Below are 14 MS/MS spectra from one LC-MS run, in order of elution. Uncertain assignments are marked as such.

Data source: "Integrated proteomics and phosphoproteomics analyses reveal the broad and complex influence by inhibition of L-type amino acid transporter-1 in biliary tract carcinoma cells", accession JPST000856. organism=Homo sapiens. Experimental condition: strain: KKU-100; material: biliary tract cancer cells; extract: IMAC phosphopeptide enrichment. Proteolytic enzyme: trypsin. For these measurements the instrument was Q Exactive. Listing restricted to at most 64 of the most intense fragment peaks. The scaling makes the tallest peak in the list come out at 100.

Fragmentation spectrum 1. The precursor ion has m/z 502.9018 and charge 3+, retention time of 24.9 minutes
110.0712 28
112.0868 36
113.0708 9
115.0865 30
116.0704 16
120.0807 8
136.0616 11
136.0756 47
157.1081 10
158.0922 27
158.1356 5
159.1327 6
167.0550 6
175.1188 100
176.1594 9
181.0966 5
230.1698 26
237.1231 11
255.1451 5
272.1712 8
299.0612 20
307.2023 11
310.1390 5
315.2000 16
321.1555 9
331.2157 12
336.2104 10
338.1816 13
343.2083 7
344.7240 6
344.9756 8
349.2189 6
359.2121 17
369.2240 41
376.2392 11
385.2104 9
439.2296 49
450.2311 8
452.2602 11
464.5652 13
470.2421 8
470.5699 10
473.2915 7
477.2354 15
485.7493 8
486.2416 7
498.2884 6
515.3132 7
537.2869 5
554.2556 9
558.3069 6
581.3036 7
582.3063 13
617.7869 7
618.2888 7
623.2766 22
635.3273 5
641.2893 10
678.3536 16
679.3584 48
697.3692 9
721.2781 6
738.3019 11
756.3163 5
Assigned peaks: 175.1188 y1 | 338.1816 y2 | 439.2296 y3 | 554.2556 y4 | 359.2121 b1 | 515.3132 b2 | 336.2104 b3^2 | 157.1081 y1-H2O | 158.0922 y1-NH3 | 321.1555 y2-NH3 | 623.2766 y5-H3PO4 | 738.3019 y6-H3PO4 | 498.2884 b2-NH3 | 385.2104 b4-NH3^2 | 485.7493 b6-H3PO4^2 | 331.2157 a1 | 470.2421 parent-H3PO4^3 | 112.0868 R-NH3 immonium | 136.0756 Y immonium | 230.1698 whole tag
Rank 1: [+229.1629]-ERRDS[+79.9663]DTYR
Confidence: secure, 99%
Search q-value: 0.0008 | Taxon: Homo sapiens

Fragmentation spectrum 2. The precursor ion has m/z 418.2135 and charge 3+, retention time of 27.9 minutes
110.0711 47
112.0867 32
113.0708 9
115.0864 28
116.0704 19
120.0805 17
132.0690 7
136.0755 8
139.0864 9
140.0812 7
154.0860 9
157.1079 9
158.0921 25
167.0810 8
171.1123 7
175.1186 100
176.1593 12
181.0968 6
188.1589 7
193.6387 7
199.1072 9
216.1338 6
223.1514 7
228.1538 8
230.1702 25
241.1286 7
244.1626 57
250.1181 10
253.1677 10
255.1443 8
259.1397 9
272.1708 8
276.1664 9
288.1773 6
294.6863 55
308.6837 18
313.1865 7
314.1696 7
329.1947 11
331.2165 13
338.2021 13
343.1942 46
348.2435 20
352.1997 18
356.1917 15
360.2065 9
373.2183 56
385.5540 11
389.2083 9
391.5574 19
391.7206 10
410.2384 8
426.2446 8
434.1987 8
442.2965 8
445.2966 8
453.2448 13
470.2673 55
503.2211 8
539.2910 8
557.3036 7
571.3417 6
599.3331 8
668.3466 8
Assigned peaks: 175.1186 y1 | 276.1664 y2 | 373.2183 y3 | 470.2673 y4 | 331.2165 b1 | 244.1626 b2^2 | 308.6837 b3^2 | 157.1079 y1-H2O | 158.0921 y1-NH3 | 259.1397 y2-NH3 | 356.1917 y3-NH3 | 453.2448 y4-NH3 | 539.2910 y5-H3PO4 | 599.3331 b3-NH3 | 343.1942 b4-H3PO4^2 | 391.7206 b5-H3PO4^2 | 385.5540 parent-H3PO4^3 | 171.1123 internal PT-CO | 181.0968 internal PT-H2O | 199.1072 internal PT | 112.0867 R-NH3 immonium | 230.1702 whole tag
Rank 1: [+229.1629]-TRES[+79.9663]PPTR
Confidence: secure, 99%
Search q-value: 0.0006 | Taxon: Homo sapiens

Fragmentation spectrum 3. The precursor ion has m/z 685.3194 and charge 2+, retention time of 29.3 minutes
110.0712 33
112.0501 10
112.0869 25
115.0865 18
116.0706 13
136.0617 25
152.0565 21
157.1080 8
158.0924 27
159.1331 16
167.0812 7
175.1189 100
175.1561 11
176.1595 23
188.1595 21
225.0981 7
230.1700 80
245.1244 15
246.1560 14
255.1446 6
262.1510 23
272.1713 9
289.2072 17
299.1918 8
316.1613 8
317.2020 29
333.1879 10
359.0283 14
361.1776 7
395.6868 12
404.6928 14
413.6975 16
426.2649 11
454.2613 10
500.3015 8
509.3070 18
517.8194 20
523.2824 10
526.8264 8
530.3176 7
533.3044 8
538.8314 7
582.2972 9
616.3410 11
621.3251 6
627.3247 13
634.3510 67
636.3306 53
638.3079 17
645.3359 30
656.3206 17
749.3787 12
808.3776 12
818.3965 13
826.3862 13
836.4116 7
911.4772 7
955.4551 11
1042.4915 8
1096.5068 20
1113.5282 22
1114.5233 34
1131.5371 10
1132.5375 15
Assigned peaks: 175.1189 y1 | 262.1510 y2 | 333.1879 y3 | 533.3044 y5 | 634.3510 y6 | 749.3787 y7 | 317.2020 b1 | 454.2613 b2 | 157.1080 y1-H2O | 158.0924 y1-NH3 | 245.1244 y2-NH3 | 316.1613 y3-NH3 | 616.3410 y6-H2O | 818.3965 y8-H3PO4 | 955.4551 y9-H3PO4 | 523.2824 b3-H3PO4 | 638.3079 b4-H3PO4 | 826.3862 b6-H3PO4 | 413.6975 b6-H3PO4^2 | 289.2072 a1 | 426.2649 a2 | 636.3306 parent-H3PO4^2 | 110.0712 H immonium | 112.0869 R-NH3 immonium | 230.1700 whole tag
Rank 1: [+229.1629]-SHS[+79.9663]DTSIASR
Confidence: secure, 98%
Taxon: Homo sapiens

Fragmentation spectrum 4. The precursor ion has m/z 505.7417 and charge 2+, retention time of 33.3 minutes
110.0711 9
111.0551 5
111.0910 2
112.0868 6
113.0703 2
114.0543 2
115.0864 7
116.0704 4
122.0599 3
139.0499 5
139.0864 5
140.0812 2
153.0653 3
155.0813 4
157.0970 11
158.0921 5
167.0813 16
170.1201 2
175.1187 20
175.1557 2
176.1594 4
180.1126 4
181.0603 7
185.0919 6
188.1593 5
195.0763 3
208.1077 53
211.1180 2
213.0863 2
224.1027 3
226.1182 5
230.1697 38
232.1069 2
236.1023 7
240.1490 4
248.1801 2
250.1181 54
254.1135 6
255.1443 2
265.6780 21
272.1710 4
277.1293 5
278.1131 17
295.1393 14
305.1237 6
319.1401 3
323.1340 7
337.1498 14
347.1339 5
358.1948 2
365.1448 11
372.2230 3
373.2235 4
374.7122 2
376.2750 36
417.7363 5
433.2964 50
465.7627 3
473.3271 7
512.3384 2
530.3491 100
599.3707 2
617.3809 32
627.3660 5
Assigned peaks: 376.2750 y1 | 433.2964 y2 | 530.3491 y3 | 617.3809 y4 | 512.3384 y3-H2O | 599.3707 y4-H2O | 230.1697 whole tag
Rank 1: [+42.0106]-SS[+79.9663]PSPGK[+229.1629]
Confidence: probable, 90%
Lower-ranked matches: [+42.0106]-S[+79.9663]SPSPGK[+229.1629] (outside chance, 10%)
The fragments leave the site open.
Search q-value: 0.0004 | Taxon: Homo sapiens

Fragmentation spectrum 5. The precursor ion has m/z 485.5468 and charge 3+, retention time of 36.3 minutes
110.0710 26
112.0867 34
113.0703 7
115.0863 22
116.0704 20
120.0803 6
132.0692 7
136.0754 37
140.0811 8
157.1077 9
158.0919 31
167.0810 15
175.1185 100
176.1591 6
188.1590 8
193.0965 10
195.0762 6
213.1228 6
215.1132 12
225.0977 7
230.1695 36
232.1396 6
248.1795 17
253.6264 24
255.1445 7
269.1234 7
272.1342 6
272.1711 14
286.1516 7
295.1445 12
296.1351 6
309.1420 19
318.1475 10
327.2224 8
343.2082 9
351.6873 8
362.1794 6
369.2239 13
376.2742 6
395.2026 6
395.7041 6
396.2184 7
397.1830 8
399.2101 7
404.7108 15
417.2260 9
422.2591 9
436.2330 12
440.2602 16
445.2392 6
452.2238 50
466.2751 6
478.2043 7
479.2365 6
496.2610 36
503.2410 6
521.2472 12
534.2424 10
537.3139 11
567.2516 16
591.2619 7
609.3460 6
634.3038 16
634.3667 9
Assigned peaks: 175.1185 y1 | 232.1396 y2 | 395.2026 y3 | 452.2238 y4 | 567.2516 y5 | 362.1794 y6^2 | 157.1077 y1-H2O | 158.0919 y1-NH3 | 215.1132 y2-NH3 | 634.3038 b4-H3PO4 | 395.7041 b5-H3PO4^2 | 422.2591 a2 | 112.0867 R-NH3 immonium | 136.0754 Y immonium | 230.1695 whole tag
Rank 1: [+229.1629]-GYS[+79.9663]DRDGYGR
Confidence: probable, 95%
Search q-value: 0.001 | Taxon: Homo sapiens

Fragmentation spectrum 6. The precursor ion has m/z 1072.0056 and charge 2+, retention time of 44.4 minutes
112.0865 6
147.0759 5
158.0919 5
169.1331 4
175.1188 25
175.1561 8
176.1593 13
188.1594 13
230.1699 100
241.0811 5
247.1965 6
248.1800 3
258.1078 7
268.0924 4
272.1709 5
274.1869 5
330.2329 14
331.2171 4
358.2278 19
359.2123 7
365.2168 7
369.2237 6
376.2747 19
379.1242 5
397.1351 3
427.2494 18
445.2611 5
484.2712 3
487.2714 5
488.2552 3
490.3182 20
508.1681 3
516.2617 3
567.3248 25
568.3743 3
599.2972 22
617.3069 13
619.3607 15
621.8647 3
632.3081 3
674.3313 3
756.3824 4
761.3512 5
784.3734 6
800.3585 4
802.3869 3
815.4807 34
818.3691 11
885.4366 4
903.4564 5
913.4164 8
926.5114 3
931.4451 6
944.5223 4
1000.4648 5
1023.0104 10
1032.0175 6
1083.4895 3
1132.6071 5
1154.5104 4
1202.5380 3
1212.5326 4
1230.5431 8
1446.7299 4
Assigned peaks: 376.2747 y1 | 490.3182 y2 | 619.3607 y3 | 815.4807 y5 | 944.5223 y6 | 358.2278 b1 | 445.2611 b2 | 617.3069 b4 | 674.3313 b5 | 802.3869 b6 | 926.5114 y6-H2O | 427.2494 b2-H2O | 484.2712 b3-H2O | 599.2972 b4-H2O | 784.3734 b6-H2O | 913.4164 b7-H2O | 1230.5431 b10-H3PO4 | 330.2329 a1 | 1023.0104 parent-H3PO4^2 | 258.1078 internal QE | 230.1699 whole tag
Rank 1: [+229.1629]-QSGDGQES[+79.9663]TEPVENK[+229.1629]
Confidence: favoured, 70%
Lower-ranked matches: [+229.1629]-QSGDGQEST[+79.9663]EPVENK[+229.1629] (outside chance, 20%); [+229.1629]-QS[+79.9663]GDGQESTEPVENK[+229.1629] (outside chance, 10%)
The fragments leave the site open.
Taxon: Homo sapiens

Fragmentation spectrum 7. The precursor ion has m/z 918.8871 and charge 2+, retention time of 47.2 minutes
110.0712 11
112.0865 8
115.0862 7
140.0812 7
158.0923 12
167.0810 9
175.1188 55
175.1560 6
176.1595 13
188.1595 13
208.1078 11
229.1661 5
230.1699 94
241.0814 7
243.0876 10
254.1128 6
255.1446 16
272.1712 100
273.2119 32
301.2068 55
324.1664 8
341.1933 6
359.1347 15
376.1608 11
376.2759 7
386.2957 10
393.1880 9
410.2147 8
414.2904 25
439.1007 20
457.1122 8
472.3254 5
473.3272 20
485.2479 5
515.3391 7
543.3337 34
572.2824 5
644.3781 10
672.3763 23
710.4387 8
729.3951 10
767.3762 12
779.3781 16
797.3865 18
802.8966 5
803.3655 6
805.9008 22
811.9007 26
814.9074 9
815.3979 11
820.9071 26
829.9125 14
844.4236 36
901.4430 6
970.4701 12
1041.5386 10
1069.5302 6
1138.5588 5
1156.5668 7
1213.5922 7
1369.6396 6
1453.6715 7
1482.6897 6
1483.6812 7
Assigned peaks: 175.1188 y1 | 272.1712 y2 | 301.2068 b1 | 414.2904 b2 | 543.3337 b3 | 672.3763 b4 | 729.3951 b5 | 844.4236 b6 | 901.4430 b7 | 158.0923 y1-NH3 | 255.1446 y2-NH3 | 341.1933 y3-H3PO4 | 485.2479 y5-H3PO4 | 572.2824 y6-H3PO4 | 376.1608 y7-H2O^2 | 970.4701 b8-H3PO4 | 1069.5302 b9-H3PO4 | 1156.5668 b10-H3PO4 | 1213.5922 b11-H3PO4 | 273.2119 a1 | 386.2957 a2 | 515.3391 a3 | 644.3781 a4 | 112.0865 R-NH3 immonium | 230.1699 whole tag
Rank 1: [+229.1629]-ALEEGDGS[+79.9663]VSGSS[+79.9663]PR
Confidence: probable, 90%
Lower-ranked matches: [+229.1629]-ALEEGDGSVS[+79.9663]GSS[+79.9663]PR (outside chance, 5%)
The fragments leave the site open.
Taxon: Homo sapiens

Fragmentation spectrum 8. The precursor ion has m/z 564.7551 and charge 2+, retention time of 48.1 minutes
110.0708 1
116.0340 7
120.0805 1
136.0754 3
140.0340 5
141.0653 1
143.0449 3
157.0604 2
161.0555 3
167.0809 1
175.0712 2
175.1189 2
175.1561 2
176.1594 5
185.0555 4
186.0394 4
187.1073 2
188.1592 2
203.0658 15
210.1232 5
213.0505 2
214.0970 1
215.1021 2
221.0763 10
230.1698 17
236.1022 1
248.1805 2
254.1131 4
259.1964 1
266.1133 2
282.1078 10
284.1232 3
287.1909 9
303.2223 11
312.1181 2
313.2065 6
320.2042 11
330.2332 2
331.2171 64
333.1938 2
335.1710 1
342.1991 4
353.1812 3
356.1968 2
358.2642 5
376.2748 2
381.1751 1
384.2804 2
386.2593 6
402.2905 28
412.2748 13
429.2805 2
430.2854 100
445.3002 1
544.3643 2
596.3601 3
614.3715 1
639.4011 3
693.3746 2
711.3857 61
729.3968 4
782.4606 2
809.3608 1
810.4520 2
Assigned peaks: 221.0763 y2 | 331.2171 b1 | 430.2854 b2 | 809.3608 b5 | 203.0658 y2-H2O | 412.2748 b2-H2O | 596.3601 b4-H3PO4 | 711.3857 b5-H3PO4 | 810.4520 b6-H3PO4 | 303.2223 a1 | 402.2905 a2 | 187.1073 internal DV-CO | 215.1021 internal DV | 230.1698 whole tag
Rank 1: [+229.1629]-TVPS[+79.9663]DVDS
Confidence: probable, 95%
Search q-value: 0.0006 | Taxon: Homo sapiens

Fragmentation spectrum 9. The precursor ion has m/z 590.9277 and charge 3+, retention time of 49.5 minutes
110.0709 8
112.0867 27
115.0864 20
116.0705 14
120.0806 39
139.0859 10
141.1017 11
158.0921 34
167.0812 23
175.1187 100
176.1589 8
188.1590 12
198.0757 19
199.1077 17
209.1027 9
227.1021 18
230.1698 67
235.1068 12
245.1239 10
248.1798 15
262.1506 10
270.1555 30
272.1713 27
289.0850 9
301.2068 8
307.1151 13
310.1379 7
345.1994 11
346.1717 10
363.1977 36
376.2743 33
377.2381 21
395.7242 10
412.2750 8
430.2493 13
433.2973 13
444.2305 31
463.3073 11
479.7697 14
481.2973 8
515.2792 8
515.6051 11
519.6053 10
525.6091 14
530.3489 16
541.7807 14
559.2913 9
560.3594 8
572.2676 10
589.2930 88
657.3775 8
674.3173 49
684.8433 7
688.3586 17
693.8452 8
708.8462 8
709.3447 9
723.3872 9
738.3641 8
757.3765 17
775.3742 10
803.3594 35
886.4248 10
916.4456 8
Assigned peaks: 175.1187 y1 | 262.1506 y2 | 363.1977 y3 | 589.2930 y5 | 688.3586 y6 | 377.2381 b1 | 158.0921 y1-NH3 | 245.1239 y2-NH3 | 346.1717 y3-NH3 | 572.2676 y5-NH3 | 757.3765 y7-H3PO4 | 886.4248 y8-H3PO4 | 345.1994 b4-H3PO4^2 | 112.0867 R-NH3 immonium | 120.0806 F immonium | 230.1698 whole tag
Rank 1: [+229.1629]-FS[+79.9663]SRES[+79.9663]VPETSR
Confidence: uncertain, 50%
Lower-ranked matches: [+229.1629]-FSS[+79.9663]RES[+79.9663]VPETSR (uncertain, 45%)
The fragments leave the site open.
Taxon: Homo sapiens

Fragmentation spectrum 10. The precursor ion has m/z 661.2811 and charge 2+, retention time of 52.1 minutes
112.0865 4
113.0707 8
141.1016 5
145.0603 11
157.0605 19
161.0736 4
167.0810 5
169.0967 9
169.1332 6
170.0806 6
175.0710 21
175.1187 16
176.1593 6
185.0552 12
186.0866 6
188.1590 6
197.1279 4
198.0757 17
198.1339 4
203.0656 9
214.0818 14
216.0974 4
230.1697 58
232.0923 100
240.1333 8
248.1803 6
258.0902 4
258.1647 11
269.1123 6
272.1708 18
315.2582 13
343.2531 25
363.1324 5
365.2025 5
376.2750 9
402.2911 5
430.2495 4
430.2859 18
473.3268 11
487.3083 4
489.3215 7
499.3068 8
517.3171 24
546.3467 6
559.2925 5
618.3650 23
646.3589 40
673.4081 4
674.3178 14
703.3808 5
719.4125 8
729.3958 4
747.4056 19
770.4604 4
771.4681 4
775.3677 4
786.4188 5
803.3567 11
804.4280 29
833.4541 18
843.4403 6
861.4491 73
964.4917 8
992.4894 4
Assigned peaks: 343.2531 b1 | 430.2859 b2 | 517.3171 b3 | 646.3589 b4 | 747.4056 b5 | 804.4280 b6 | 861.4491 b7 | 992.4894 b8 | 175.0710 y2-H3PO4 | 232.0923 y3-H3PO4 | 363.1324 y4-H3PO4 | 499.3068 b3-H2O | 729.3958 b5-H2O | 786.4188 b6-H2O | 843.4403 b7-H2O | 315.2582 a1 | 402.2911 a2 | 489.3215 a3 | 618.3650 a4 | 719.4125 a5 | 833.4541 a7 | 964.4917 a8 | 216.0974 internal TGG | 230.1697 whole tag
Rank 1: [+229.1629]-LSSETGGMGS[+79.9663]S
Confidence: favoured, 75%
Lower-ranked matches: [+229.1629]-LSSETGGMGSS[+79.9663] (outside chance, 25%)
The fragments leave the site open.
Taxon: Homo sapiens

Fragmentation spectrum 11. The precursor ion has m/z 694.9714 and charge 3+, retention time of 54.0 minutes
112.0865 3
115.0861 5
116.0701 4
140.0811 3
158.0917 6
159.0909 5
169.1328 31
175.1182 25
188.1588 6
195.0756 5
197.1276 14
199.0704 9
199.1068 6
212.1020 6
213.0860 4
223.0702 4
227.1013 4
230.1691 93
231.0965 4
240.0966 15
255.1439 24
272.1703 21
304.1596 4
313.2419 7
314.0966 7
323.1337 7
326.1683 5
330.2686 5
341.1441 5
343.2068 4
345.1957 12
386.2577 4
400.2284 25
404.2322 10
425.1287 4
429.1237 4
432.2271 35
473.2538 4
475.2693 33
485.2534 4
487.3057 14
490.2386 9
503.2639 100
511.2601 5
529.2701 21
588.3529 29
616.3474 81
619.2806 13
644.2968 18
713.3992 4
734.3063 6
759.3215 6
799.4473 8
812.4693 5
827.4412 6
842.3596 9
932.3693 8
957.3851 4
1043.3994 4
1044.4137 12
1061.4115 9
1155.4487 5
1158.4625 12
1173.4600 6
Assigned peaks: 175.1182 y1 | 272.1703 y2 | 343.2068 y3 | 400.2284 y4 | 529.2701 y5 | 644.2968 y6 | 759.3215 y7 | 345.1957 b1 | 432.2271 b2 | 503.2639 b3 | 616.3474 b4 | 713.3992 b5 | 812.4693 b6 | 158.0917 y1-NH3 | 255.1439 y2-NH3 | 511.2601 y5-H2O | 842.3596 y8-H3PO4 | 957.3851 y9-H3PO4 | 1044.4137 y10-H3PO4 | 1173.4600 y11-H3PO4 | 485.2534 b3-H2O | 404.2322 a2 | 475.2693 a3 | 588.3529 a4 | 169.1328 internal PV-CO | 197.1276 internal PV | 326.1683 internal PVE | 112.0865 R-NH3 immonium | 230.1691 whole tag
Rank 1: [+229.1629]-DSAIPVESDT[+79.9663]DDEGAPR
Confidence: probable, 90%
Lower-ranked matches: [+229.1629]-DSAIPVES[+79.9663]DTDDEGAPR (outside chance, 10%)
The fragments leave the site open.
Taxon: Homo sapiens

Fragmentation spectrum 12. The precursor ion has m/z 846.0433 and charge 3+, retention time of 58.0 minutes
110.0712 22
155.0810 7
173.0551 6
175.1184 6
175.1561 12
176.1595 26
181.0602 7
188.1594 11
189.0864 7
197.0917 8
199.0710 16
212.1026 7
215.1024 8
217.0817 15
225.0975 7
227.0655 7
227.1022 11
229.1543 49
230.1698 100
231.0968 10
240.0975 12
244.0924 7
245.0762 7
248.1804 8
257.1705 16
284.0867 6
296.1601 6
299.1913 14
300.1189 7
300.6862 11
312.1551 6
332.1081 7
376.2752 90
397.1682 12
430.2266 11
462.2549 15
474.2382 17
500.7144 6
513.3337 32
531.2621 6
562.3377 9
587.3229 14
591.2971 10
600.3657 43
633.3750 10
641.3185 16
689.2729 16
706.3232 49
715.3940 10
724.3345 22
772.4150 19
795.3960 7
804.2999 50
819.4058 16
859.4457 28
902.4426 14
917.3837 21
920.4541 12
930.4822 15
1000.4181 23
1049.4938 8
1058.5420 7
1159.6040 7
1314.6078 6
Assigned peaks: 376.2752 y1 | 513.3337 y2 | 257.1705 y2^2 | 600.3657 y3 | 300.6862 y3^2 | 715.3940 y4 | 772.4150 y5 | 859.4457 y6 | 430.2266 y6^2 | 930.4822 y7 | 1058.5420 y9 | 397.1682 b1 | 689.2729 b3 | 804.2999 b4 | 917.3837 b5 | 462.2549 b2-H3PO4 | 591.2971 b3-H3PO4 | 706.3232 b4-H3PO4 | 819.4058 b5-H3PO4 | 920.4541 b6-H3PO4 | 1000.4181 b6-H2O | 1049.4938 b7-H3PO4 | 173.0551 internal DG | 189.0864 internal ES-CO | 199.0710 internal ES-H2O | 217.0817 internal ES | 225.0975 internal SH | 227.0655 internal ED-H2O | 231.0968 internal TE | 244.0924 internal DGA | 245.0762 internal ED | 332.1081 internal SED | 110.0712 H immonium | 230.1698 whole tag
Rank 1: [+229.1629]-S[+79.9663]YEDLTESEDGAASGDSHK[+229.1629]
Confidence: secure, 99%
Taxon: Homo sapiens

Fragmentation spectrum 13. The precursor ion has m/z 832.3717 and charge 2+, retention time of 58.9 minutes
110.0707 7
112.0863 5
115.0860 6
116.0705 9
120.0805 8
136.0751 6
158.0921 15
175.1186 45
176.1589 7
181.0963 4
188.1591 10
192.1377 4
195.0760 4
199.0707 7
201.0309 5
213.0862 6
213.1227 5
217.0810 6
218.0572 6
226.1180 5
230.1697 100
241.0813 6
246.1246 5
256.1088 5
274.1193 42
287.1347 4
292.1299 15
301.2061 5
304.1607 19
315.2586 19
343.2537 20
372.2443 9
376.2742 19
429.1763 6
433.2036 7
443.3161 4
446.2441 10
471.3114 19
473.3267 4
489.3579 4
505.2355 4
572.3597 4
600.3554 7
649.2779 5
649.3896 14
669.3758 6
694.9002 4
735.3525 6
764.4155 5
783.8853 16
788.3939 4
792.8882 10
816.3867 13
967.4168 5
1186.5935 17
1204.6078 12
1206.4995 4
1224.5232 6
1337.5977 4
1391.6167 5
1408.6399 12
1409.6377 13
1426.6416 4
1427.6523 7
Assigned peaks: 175.1186 y1 | 304.1607 y2 | 433.2036 y3 | 649.2779 y5 | 343.2537 b1 | 471.3114 b2 | 600.3554 b3 | 158.0921 y1-NH3 | 287.1347 y2-NH3 | 669.3758 b4-H3PO4 | 315.2586 a1 | 443.3161 a2 | 572.3597 a3 | 112.0863 R-NH3 immonium | 120.0805 F immonium | 230.1697 whole tag
Rank 1: [+229.1629]-IQES[+79.9663]FTSEEER
Confidence: probable, 85%
Lower-ranked matches: [+229.1629]-IQESFT[+79.9663]SEEER (outside chance, 15%)
The fragments leave the site open.
Taxon: Homo sapiens

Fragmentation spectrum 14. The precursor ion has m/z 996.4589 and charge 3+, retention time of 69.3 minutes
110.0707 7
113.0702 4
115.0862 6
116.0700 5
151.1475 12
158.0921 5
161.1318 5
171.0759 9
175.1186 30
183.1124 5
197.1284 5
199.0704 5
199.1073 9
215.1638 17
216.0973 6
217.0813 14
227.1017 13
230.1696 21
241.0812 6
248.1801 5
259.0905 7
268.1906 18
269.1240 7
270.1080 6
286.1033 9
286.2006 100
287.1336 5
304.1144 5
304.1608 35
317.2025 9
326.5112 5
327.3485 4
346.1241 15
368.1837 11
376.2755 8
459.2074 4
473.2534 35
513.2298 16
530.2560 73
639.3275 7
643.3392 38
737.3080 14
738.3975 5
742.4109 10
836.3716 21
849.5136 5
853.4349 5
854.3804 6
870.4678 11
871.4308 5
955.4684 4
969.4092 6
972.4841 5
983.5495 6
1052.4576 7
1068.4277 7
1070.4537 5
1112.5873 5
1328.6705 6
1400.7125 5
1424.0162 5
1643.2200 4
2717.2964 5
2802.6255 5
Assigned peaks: 175.1186 y1 | 304.1608 y2 | 530.2560 y4 | 643.3392 y5 | 742.4109 y6 | 870.4678 y7 | 983.5495 y8 | 1112.5873 y9 | 1328.6705 y11 | 317.2025 b1 | 854.3804 b6 | 969.4092 b7 | 1070.4537 b8 | 158.0921 y1-NH3 | 287.1336 y2-NH3 | 513.2298 y4-NH3 | 853.4349 y7-NH3 | 473.2534 b3-H3PO4 | 737.3080 b5-H2O | 836.3716 b6-H2O | 871.4308 b7-H3PO4 | 972.4841 b8-H3PO4 | 1052.4576 b8-H2O | 199.0704 internal DT-H2O | 199.1073 internal PE-CO | 216.0973 internal SQ | 217.0813 internal DT | 227.1017 internal PE | 241.0812 internal EE-H2O | 259.0905 internal EE | 286.1033 internal DTS-H2O | 304.1144 internal DTS | 346.1241 internal SEE | 459.2074 internal SEEI | 230.1696 whole tag
Rank 1: [+229.1629]-SSS[+79.9663]PSVDTSTDSQASEEIQVLPEER
Confidence: favoured, 80%
Lower-ranked matches: [+229.1629]-SS[+79.9663]SPSVDTSTDSQASEEIQVLPEER (outside chance, 20%)
The fragments leave the site open.
Taxon: Homo sapiens